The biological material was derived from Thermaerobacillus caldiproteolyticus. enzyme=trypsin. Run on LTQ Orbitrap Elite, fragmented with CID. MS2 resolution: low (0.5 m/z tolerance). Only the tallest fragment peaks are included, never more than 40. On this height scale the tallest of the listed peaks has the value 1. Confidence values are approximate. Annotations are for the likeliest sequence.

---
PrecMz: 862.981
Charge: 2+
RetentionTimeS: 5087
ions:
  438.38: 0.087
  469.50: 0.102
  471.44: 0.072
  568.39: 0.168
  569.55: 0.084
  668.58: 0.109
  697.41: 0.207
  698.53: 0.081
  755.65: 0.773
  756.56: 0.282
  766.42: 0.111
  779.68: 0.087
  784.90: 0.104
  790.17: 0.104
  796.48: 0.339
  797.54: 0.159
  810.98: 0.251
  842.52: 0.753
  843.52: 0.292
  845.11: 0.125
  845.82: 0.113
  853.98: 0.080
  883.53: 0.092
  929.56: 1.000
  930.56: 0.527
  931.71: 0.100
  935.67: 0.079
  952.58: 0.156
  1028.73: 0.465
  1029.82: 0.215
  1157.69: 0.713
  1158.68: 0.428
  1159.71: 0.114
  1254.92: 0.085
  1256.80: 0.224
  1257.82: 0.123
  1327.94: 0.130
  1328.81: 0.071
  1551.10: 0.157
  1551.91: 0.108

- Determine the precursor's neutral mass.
  Computed: 1723.947 Da. Method: (m/z − 1.00728) × 2.

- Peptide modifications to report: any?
  No, nothing to report.

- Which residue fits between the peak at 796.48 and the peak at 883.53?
  For a gap of 87.05, the match is serine (S), with residue mass 87.03.

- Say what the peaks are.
  m/z 755.65: y6
m/z 842.52: y7 +S
m/z 929.56: y8 +S
m/z 1028.73: y9 +V
m/z 1157.69: y10 +E
m/z 1256.80: y11 +V
m/z 1327.94: y12 +A
m/z 469.50: b5
m/z 568.39: b6 +V
m/z 697.41: b7 +E
m/z 796.48: b8 +V
m/z 883.53: b9 +S
m/z 952.58: b10-H2O
m/z 853.98: parent-H2O^2+
m/z 569.55: b6 isotope
m/z 698.53: b7 isotope
m/z 756.56: y6 isotope
m/z 797.54: b8 isotope
m/z 843.52: y7 isotope
m/z 930.56: y8 isotope
m/z 1029.82: y9 isotope
m/z 1158.68: y10 isotope
m/z 1257.82: y11 isotope
m/z 1328.81: y12 isotope

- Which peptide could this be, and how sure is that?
  VGLQAVEVSSPEQLIR
Confidence: 0.99

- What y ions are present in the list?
  y6, y7, y8, y9, y10, y11 and y12.

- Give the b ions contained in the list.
  b5, b6, b7, b8 and b9.

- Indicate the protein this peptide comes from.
  Putative amidase domain-containing protein (HNR31_001428, A0A7V9Z5X6), residues 212 to 227.

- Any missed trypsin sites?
  It has none.